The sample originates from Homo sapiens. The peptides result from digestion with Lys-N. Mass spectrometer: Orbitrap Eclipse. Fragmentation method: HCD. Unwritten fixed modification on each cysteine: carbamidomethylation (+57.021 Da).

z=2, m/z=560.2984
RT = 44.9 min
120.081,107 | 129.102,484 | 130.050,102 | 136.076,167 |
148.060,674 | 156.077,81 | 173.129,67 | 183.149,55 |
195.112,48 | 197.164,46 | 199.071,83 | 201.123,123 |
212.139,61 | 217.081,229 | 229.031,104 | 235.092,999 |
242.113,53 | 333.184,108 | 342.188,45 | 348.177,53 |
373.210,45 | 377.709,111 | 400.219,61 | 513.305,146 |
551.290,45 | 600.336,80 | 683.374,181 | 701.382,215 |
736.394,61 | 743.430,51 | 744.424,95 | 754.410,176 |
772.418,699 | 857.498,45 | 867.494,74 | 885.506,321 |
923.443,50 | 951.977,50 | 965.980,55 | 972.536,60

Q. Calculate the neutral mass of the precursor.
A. First m/z − 1.00728, then × 2: 1118.582 Da.

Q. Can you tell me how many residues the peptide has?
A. 11 residues.

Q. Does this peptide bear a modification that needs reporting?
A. No, there is none to report.

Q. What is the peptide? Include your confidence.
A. KEAALSTALSE, probability 0.99

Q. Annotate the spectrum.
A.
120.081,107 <?> | 129.102,484 <?> | 130.050,102 <y1-18> | 136.076,167 <?> |
148.060,674 <y1> | 156.077,81 <?> | 173.129,67 <internal LS-28> | 183.149,55 <?> |
195.112,48 <?> | 197.164,46 <?> | 199.071,83 <?> | 201.123,123 <internal LS> |
212.139,61 <?> | 217.081,229 <y2-18> | 229.031,104 <?> | 235.092,999 <y2> |
242.113,53 <?> | 333.184,108 <?> | 342.188,45 <b7-18^2> | 348.177,53 <y3> |
373.210,45 <internal ALST> | 377.709,111 <b8-18^2> | 400.219,61 <b4> | 513.305,146 <b5> |
551.290,45 <precursor-18^2> | 600.336,80 <b6> | 683.374,181 <b7-18> | 701.382,215 <b7> |
736.394,61 <?> | 743.430,51 <?> | 744.424,95 <a8> | 754.410,176 <b8-18> |
772.418,699 <b8> | 857.498,45 <?> | 867.494,74 <b9-18> | 885.506,321 <b9> |
923.443,50 <?> | 951.977,50 <?> | 965.980,55 <?> | 972.536,60 <b10>

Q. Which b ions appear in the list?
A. b4, b5, b6, b7, b8, b9 and b10.